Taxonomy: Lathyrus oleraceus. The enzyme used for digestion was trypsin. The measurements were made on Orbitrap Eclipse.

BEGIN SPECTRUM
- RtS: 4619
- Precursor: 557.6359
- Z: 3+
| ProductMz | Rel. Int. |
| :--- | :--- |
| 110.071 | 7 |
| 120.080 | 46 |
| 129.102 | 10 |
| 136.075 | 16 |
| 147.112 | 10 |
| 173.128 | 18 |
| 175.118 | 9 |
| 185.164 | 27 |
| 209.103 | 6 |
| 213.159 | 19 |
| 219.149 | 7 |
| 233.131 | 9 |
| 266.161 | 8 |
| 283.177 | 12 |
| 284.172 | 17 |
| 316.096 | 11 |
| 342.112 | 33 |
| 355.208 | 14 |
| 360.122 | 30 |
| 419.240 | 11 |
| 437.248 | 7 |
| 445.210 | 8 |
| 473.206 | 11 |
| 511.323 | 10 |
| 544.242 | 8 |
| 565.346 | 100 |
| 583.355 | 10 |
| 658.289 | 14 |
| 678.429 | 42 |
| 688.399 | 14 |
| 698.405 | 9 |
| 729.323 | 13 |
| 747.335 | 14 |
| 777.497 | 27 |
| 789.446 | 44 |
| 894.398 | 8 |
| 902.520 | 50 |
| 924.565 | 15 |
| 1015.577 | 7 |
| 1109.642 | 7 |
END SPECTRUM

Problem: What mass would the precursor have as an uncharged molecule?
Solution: Mass (neutral) 1669.886 Da, computed as (m/z − 1.00728) × 3.

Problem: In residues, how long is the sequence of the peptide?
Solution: 16 amino acid residues.

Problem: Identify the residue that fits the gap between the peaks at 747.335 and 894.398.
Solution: The interval measures 147.063 and matches phenylalanine (F), residue mass 147.068.

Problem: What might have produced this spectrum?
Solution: {"ETM[+15.9949]IAGGAFVLPLAHK": "secure"}

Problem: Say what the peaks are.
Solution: 110.071 is imm. H, 120.080 is imm. F, 129.102 is y1-H2O, 147.112 is y1, 185.164 is int. VL-CO, 209.103 is int. AH, 213.159 is int. VL, 266.161 is y2-H2O, 283.177 is y5 2+, 284.172 is y2, 355.208 is y3, 360.122 is b3-H2O, 419.240 is int. PLAH, 473.206 is b4-H2O, 544.242 is b5-H2O, 565.346 is y5, 658.289 is b7-H2O, 678.429 is y6, 729.323 is b8-H2O, 747.335 is b8, 777.497 is y7, 894.398 is b9, 924.565 is y8, 1109.642 is y11